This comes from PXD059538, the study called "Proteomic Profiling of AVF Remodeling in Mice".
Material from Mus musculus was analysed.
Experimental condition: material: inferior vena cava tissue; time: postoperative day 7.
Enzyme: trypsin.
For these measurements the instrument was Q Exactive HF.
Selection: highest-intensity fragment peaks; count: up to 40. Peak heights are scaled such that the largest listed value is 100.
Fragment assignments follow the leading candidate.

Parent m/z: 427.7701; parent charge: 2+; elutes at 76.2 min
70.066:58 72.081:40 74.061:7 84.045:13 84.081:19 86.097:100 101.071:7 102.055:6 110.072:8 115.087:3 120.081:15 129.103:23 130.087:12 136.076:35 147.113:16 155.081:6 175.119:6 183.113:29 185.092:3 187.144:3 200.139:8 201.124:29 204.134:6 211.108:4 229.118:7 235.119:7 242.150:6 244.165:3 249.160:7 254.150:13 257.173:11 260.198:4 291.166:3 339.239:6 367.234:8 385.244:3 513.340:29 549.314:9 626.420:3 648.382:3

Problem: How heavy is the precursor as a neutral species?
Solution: 853.526 Da, which is the difference m/z − 1.00728 multiplied by 2.

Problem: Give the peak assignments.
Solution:
y1: 147.11
y2: 260.20
y5: 513.34
y5^2+: 257.17
y6: 626.42
b2: 229.12
y1-H2O: 129.10
y1-NH3: 130.09
b2-H2O: 211.11
a1: 102.06
a2: 201.12
PG internal: 155.08
PGV internal: 254.15
VLPG internal: 367.23
immonium P: 70.07
immonium V: 72.08
immonium E-H2O: 84.05
immonium K-NH3: 84.08
immonium L/I: 86.10

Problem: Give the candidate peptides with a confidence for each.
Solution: EVLPGVIK [90%]

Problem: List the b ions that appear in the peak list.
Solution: b2.

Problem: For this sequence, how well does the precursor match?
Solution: A theoretical m/z of 427.7709 puts the error at -1.9 ppm.

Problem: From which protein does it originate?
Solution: Polypeptide N-acetylgalactosaminyltransferase 16 (Galnt16, Q9JJ61), residues 429 to 436.

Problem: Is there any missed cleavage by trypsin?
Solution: Zero.